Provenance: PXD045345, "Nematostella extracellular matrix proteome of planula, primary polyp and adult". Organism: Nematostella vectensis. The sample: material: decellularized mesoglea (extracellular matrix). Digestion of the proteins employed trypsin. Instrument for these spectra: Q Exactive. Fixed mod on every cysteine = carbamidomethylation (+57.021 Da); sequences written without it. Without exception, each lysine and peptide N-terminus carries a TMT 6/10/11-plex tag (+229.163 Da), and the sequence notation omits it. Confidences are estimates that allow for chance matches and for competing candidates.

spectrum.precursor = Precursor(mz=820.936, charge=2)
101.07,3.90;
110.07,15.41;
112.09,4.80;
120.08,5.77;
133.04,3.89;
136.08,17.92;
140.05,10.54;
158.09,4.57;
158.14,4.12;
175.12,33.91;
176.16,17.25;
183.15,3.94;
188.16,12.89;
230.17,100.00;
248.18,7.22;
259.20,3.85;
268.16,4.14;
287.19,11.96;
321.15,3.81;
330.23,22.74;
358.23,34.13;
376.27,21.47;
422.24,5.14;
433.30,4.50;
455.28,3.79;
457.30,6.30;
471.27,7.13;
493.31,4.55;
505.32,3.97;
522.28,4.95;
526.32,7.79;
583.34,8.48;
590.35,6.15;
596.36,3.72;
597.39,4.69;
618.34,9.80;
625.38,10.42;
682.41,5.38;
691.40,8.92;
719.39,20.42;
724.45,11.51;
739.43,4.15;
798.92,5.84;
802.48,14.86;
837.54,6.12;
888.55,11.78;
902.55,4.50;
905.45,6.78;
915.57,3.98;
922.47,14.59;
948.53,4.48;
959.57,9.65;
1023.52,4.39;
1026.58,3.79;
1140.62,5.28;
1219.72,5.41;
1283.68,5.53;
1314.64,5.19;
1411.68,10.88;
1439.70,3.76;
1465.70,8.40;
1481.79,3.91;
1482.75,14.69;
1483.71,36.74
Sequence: PGSFTPPLNYYR
P(correct): 99%
Chemical formula: C75[13C]4H114N17[15N]O20; Calculated mass: 1639.8561 Da; Share of listed intensity explained: 39%; Protein: Sodium/calcium exchanger membrane region domain-containing protein (NEMVEDRAFT_v1g214543, A7SMH8); Neutral mass: 1639.857 Da; Order not fixed by the main ion series: G2-S3, P6-L8
Interpreted peaks:
imm(R-NH3): 112.09
imm(F): 120.08
imm(Y): 136.08
y1-NH3: 158.09
y1: 175.12
cleaved tag: 230.17
y2-NH3: 321.15
internal-PPLN: 422.24
b3: 471.27
a4: 590.35
b4: 618.34
a5: 691.40
b5: 719.39
y7-NH3: 905.45
y7: 922.47
y8: 1023.52
b8: 1026.58
b9: 1140.62
y11: 1314.64